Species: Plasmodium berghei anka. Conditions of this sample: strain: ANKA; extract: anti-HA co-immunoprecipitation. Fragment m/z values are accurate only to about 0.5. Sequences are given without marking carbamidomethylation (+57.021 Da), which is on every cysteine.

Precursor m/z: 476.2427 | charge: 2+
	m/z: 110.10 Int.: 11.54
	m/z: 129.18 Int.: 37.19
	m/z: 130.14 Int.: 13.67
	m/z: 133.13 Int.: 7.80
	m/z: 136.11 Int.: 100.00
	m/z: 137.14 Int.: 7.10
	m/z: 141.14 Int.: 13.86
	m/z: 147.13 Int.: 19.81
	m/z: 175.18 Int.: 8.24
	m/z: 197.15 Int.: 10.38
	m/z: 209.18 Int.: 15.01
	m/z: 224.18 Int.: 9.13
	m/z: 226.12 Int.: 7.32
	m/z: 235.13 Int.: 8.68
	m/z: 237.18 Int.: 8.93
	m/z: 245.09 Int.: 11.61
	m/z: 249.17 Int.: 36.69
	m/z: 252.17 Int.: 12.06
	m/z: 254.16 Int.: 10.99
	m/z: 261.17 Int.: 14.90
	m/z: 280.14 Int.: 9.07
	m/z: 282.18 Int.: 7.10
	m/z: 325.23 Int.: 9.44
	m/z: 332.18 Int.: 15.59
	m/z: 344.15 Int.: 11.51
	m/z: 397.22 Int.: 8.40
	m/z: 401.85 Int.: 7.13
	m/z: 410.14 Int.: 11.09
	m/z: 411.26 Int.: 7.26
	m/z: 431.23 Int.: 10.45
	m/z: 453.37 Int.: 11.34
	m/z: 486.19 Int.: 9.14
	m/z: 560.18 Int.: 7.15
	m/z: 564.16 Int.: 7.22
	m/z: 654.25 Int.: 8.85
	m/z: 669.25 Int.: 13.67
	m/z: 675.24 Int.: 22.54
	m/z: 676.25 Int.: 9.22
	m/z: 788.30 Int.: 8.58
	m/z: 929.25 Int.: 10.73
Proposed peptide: YLN[+0.9840]EVANK
Probability correct: 0.99
Competing matches: none in contention
Mods: deamidation on N3; Formula: C42H66N10O15; Theoretical neutral mass: 950.4709 Da; Intensity explained: 32%; Bonds covered: 6 of 7
Interpreted peaks: y1-H2O+ (129.18) | y1+ (147.13) | a2+ (249.17) | y2+ (261.17) | y3+ (332.18) | y4+ (431.23) | y5+ (560.18) | y6+ (675.24) | y6+ isotope (676.25) | b7-NH3+ or y7+ (788.30)